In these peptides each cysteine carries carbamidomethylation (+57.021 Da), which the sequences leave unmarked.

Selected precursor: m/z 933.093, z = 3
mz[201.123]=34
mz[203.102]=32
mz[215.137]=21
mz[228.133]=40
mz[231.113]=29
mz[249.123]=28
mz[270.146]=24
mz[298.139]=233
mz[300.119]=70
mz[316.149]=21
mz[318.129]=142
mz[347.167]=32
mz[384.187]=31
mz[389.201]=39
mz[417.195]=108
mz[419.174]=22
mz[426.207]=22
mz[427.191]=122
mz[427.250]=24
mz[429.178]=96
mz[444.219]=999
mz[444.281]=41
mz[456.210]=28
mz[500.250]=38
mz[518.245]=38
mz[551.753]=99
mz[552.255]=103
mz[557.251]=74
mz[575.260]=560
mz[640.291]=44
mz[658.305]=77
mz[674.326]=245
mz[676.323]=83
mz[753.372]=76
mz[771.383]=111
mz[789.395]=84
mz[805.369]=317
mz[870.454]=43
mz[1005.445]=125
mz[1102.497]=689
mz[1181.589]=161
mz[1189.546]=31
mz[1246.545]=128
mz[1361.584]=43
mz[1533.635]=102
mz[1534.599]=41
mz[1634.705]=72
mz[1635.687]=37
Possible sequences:
1. TTDVTGTIVQFTGDDGSPAEMVMPGDR (very high)
Modified residues: none
Molecular formula: C116H185N31O45S2
Matched intensity: 89%
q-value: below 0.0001
Organism: Phaeocystis antarctica
Measured neutral mass: 2796.257 Da
Order taken from the database: V9-T12, G13-D14, A19-E20, V22-M23, G25-R27
Fragment assignments:
int(VT) 201.12
b2 203.10
int(TI) 215.14
int(VQ) 228.13
int(MV) 231.11
int(FT) 249.12
int(PAE) 298.14
b3-18 300.12
int(TDV) 316.15
b3 318.13
y3 347.17
a4 389.20
b4 417.20
y4-18 426.21
y4-17 427.19
int(PAEM) 429.18
y4 444.22
b5 518.25
y10^2 551.75
y10^2 13C 552.26
b6-18 557.25
b6 575.26
b7-18 658.31
y6 674.33
b7 676.32
b8-18 771.38
b8 789.40
y7 805.37
b9-18 870.45
y9 1005.45
y10 1102.50
y11 1189.55
y12 1246.55
y13 1361.58
y15 1533.64

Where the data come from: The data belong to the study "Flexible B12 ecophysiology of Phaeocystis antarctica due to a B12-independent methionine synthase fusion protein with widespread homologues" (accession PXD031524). Sample: Phaeocystis antarctica. Digestion protease: trypsin. Tandem mass spectra were obtained on Q Exactive.